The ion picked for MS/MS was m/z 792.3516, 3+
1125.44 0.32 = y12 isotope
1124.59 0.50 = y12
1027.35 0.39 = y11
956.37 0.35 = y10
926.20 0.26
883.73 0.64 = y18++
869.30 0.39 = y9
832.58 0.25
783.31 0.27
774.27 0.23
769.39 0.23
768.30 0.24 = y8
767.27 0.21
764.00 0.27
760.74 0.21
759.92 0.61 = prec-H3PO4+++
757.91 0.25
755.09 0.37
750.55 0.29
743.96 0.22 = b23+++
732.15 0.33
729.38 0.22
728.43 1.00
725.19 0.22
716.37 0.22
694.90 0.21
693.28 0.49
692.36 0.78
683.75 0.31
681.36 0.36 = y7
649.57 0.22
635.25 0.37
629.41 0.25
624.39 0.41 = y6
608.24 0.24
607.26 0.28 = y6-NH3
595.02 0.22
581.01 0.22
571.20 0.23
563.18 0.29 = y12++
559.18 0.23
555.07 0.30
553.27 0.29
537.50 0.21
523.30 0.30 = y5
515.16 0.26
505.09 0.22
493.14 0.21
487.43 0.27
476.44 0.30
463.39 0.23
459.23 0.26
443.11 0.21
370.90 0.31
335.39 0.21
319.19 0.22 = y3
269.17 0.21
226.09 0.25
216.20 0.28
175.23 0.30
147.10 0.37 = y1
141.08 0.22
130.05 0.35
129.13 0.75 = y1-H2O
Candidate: [Gln->pyro-Glu]-QT[Phospho]GTGTPSKSDKPASTSGTGFGDK
Chance of being right: 0.45
Also possible: [Gln->pyro-Glu]-QTGTGT[Phospho]PSKSDKPASTSGTGFGDK, probability 0.35; [Gln->pyro-Glu]-QTGT[Phospho]GTPSKSDKPASTSGTGFGDK, probability 0.15
Localization is not certain.
Organism: Mus musculus

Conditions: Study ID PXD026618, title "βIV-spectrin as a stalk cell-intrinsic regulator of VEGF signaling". Biological source: Mus musculus. The sample: material: endothelial cells. Tandem mass spectra were obtained on Orbitrap Fusion Lumos. Fragment masses are of low resolution, good to about 0.5 m/z.